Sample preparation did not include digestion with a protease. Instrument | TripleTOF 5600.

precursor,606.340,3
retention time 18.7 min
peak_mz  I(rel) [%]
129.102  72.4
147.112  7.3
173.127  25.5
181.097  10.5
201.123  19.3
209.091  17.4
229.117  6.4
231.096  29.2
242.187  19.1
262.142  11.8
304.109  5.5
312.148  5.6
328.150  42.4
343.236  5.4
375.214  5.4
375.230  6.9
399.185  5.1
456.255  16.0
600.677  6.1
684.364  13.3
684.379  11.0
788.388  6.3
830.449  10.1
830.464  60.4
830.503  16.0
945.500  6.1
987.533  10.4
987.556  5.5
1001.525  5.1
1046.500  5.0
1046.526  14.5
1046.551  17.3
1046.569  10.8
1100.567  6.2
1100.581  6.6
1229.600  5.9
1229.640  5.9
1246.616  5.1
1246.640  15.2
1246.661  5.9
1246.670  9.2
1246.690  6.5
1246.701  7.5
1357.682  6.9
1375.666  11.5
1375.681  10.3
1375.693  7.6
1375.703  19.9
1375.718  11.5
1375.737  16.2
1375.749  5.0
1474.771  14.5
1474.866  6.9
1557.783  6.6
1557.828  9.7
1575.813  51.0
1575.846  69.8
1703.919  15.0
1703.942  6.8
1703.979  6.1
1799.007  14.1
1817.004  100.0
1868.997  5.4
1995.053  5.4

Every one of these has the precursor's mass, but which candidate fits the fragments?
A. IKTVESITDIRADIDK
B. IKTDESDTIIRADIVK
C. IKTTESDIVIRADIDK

Candidate A: IKTVESITDIRADIDK. For the b and y ions, the match counts are 14 for A, 7 for B and 12 for C.

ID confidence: secure
Assignments: 129.102 (y1-H2O) | 147.112 (y1) | 242.187 (b2) | 262.142 (y2) | 343.236 (b3) | 375.230 (y3) | 456.255 (int(DIRA)) | 600.677 (precursor-NH3³⁺) | 830.464 (y7) | 945.500 (y8) | 987.533 (b9) | 1046.551 (y9) | 1229.640 (y11-NH3) | 1246.661 (y11) | 1357.682 (y12-H2O) | 1375.703 (y12) | 1474.771 (y13) | 1557.828 (y14-H2O) | 1575.813 (y14) | 1703.919 (y15) | 1817.004 (precursor)